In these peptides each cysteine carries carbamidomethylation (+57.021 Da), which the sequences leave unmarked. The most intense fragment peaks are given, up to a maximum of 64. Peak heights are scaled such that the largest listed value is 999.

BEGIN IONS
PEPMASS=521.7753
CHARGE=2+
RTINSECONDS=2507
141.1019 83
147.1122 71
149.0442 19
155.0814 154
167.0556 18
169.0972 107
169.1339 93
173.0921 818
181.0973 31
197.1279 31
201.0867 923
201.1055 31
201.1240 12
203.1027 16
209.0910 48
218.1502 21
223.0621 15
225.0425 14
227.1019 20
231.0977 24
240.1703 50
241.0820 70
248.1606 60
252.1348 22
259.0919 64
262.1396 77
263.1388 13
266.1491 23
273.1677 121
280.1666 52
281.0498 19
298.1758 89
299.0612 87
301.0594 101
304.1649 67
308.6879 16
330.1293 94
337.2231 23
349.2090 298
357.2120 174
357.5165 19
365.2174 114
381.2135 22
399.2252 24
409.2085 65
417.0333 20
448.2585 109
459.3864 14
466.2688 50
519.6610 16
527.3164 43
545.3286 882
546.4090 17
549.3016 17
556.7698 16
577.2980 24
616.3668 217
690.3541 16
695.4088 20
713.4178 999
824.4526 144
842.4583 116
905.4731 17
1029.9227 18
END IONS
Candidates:
1) AEEPAPVTTK - 0.99
Precursor mass error: +1.7 ppm; Bonds covered: 7 of 9; Species: Bdellovibrio bacteriovorus; Residues whose order the peaks leave open: A1-E2, P6-V7
Fragment matches: int(PA-CO) = 141.1019, y1 = 147.1122, int(PA) = 169.0972, int(PV-CO) = 169.1339, a2 = 173.0921, int(PV) = 197.1279, b2 = 201.0867, int(VT) = 201.1240, int(TT) = 203.1027, int(EP-H2O) = 209.0910, int(EP) = 227.1019, int(EE-CO) = 231.0977, int(EE-H2O) = 241.0820, y2 = 248.1606, int(EE) = 259.0919, int(PAP) = 266.1491, y5++ = 273.1677, int(PVT-H2O) = 280.1666, int(PVT) = 298.1758, y6++ = 308.6879, b3 = 330.1293, y3 = 349.2090, y7++ = 357.2120, int(PAPV) = 365.2174, int(PVTT) = 399.2252, int(PAPVT) = 466.2688, y5-H2O = 527.3164, y5 = 545.3286, y6 = 616.3668, y7-H2O = 695.4088, y7 = 713.4178, y8-H2O = 824.4526, y8 = 842.4583

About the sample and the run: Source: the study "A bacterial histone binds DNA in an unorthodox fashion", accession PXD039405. Conditions of this sample: organism: Bdellovibrio bacteriovorus; material: cells; extract: whole cell extract; method: Q Exactive, HCD, 120 min gradient. For digestion, trypsin was used. Fragmented using HCD.